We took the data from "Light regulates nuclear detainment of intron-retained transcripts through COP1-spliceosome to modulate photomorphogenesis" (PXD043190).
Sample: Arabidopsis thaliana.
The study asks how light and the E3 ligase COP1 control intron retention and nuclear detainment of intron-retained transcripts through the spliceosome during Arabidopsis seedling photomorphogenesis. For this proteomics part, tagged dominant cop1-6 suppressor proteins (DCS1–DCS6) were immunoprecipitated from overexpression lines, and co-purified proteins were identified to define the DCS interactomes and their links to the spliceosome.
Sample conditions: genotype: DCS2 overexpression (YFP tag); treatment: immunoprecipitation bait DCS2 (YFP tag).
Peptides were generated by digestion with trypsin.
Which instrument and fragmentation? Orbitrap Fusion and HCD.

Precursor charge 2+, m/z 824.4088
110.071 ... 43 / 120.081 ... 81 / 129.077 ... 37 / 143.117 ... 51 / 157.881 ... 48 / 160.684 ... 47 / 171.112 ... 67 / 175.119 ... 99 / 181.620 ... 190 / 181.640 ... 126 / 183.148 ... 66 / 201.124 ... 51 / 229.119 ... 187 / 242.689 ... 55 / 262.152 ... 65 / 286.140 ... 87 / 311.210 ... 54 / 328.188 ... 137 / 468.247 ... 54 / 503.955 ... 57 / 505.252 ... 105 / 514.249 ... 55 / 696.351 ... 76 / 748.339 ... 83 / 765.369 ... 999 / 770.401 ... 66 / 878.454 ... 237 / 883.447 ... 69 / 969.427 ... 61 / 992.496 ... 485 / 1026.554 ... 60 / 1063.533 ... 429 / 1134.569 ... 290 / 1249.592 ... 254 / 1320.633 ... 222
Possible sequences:
* LDVADAANLPYGWSR | very high
Elemental formula: C74H110N20O23 | Precursor mass error: -1.3 ppm | Share of listed intensity explained: 78% | Backbone bonds with an ion: 11 of 14 | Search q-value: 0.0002
What each peak is: internal VA-CO 143.12 | internal VA 171.11 | y1 175.12 | a2 201.12 | b2 229.12 | y2 262.15 | internal DVA 286.14 | b3 328.19 | y4 505.25 | b5 514.25 | y6-NH3 748.34 | y6 765.37 | y7 878.45 | b9 883.45 | y8 992.50 | y9 1063.53 | y10 1134.57 | y11 1249.59 | y12 1320.63